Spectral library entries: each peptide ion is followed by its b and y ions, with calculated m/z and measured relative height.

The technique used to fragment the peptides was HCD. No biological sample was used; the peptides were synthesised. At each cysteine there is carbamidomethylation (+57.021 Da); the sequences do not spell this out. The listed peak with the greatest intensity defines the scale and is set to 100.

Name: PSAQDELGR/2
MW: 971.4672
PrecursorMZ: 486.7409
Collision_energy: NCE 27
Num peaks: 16
175.119 7 y1
185.092 48 b2
232.140 9 y2
256.129 15 b3
345.224 10 y3
359.180 4 y6^2
384.188 13 b4
394.698 4 y7^2
438.215 3 y8^2
474.267 24 y4
499.215 12 b5
589.294 31 y5
628.257 4 b6
717.353 30 y6
788.390 77 y7
875.422 100 y8

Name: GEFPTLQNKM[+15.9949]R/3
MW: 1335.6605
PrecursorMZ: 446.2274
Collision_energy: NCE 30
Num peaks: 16
175.119 4 y1
187.071 27 b2
322.154 3 y2
334.140 2 b3
346.679 2 y5^2
403.221 14 y6^2
431.193 1 b4
450.249 2 y3
453.745 24 y7^2
502.271 100 y8^2
564.292 10 y4
575.805 29 y9^2
692.351 17 y5
805.435 12 y6
906.483 13 y7
1003.535 1 y8

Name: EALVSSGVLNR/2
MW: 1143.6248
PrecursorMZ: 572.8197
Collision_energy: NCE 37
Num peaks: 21
175.119 13 y1
201.087 69 b2
279.672 1 y5^2
289.162 5 y2
314.171 24 b3
323.188 1 y6^2
366.704 1 y7^2
402.246 9 y3
413.239 1 b4
500.271 1 b5
501.314 3 y4
558.336 16 y5
587.304 1 b6
644.325 1 b7
645.368 25 y6
732.400 100 y7
743.393 1 b8
831.468 33 y8
856.477 1 b9
944.552 7 y9
1015.589 1 y10

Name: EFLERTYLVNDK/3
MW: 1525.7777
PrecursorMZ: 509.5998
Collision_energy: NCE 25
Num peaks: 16
147.113 5 y1
238.129 4 y4^2
262.140 6 y2
277.118 5 b2
294.671 7 y5^2
376.183 19 y3
426.727 1 y7^2
475.251 54 y4
504.777 48 y8^2
569.299 99 y9^2
588.335 62 y5
625.841 100 y10^2
699.375 7 y11^2
751.398 11 y6
852.446 3 y7
939.457 1 b7

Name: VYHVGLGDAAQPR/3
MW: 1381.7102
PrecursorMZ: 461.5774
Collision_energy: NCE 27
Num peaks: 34
136.589 3 y2^2
175.119 10 y1
200.619 3 y3^2
236.137 6 y4^2
263.139 2 b2
271.656 8 y5^2
272.172 70 y2
278.648 1 b5^2
329.169 2 y6^2
335.190 1 b6^2
357.680 1 y7^2
363.700 1 b7^2
400.230 62 y3
414.222 1 y8^2
421.214 22 b8^2
442.733 8 y9^2
456.732 8 b9^2
471.267 100 y4
492.251 2 b10^2
499.266 12 b4
542.305 46 y5
556.280 17 b11^2
556.288 17 b5
560.797 4 y11^2
642.328 6 y12^2
657.331 15 y6
669.372 15 b6
714.353 16 y7
726.393 10 b7
827.437 1 y8
841.420 34 b8
884.458 6 y9
912.457 21 b9
983.495 7 b10

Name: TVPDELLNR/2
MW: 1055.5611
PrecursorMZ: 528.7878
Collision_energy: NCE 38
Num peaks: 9
175.119 43 y1
201.123 31 b2
289.162 12 y2
402.246 28 y3
428.730 47 y7^2
515.330 31 y4
644.373 69 y5
759.400 86 y6
856.452 100 y7

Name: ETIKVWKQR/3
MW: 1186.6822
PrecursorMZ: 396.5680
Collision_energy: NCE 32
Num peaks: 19
152.092 1 y2^2
175.119 33 y1
216.140 6 y3^2
231.098 3 b2
303.178 97 y2
309.180 17 y4^2
344.182 1 b3
358.714 19 y5^2
379.216 2 b6^2
422.761 82 y6^2
431.272 100 y3
443.263 2 b7^2
472.277 1 b4
479.303 20 y7^2
529.827 7 y8^2
571.345 1 b5
617.352 75 y4
716.420 51 y5
844.515 12 y6

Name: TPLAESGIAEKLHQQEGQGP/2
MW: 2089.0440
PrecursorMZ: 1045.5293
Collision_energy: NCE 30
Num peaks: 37
116.071 12 y1
173.092 36 y2
199.108 65 b2
312.192 100 b3
358.172 12 y4
383.229 74 b4
487.215 17 y5
512.271 66 b5
599.304 22 b6
615.273 20 y6
656.325 39 b7
738.396 14 b14^2
743.332 17 y7
769.409 43 b8
789.897 13 y15^2
802.426 26 b15^2
840.446 15 b9
866.947 38 b16^2
880.391 71 y8
889.937 42 y17^2
895.458 43 b17^2
959.487 73 b18^2
969.489 21 b10
987.998 59 b19^2
993.475 22 y9
995.005 21 y19^2
1121.570 41 y10
1210.668 40 b12
1250.612 27 y11
1321.650 71 y12
1347.727 37 b13
1434.734 18 y13
1475.785 18 b14
1491.755 39 y14
1578.787 65 y15
1707.830 26 y16
1778.867 25 y17